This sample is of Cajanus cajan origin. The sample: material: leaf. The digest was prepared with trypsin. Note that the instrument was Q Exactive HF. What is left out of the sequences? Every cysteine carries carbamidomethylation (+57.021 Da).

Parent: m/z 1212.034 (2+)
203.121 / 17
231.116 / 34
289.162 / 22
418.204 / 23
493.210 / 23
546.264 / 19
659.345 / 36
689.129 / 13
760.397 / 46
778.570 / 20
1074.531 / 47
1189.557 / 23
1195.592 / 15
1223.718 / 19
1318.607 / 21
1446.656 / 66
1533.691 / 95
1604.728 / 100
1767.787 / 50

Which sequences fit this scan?
MVFDYYASGAEDQWTLQENR 99%

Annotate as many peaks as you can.
a2 203.121, b2 231.116, y2 289.162, y3 418.204, b4 493.210, y4 546.264, y5 659.345, y6 760.397, y8 1074.531, y9 1189.557, y10 1318.607, y12 1446.656, y13 1533.691, y14 1604.728, y15 1767.787

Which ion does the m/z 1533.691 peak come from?
The m/z 1533.691 peak is y13, meaning the last 13 residues (SGAEDQWTLQENR), charge 1+.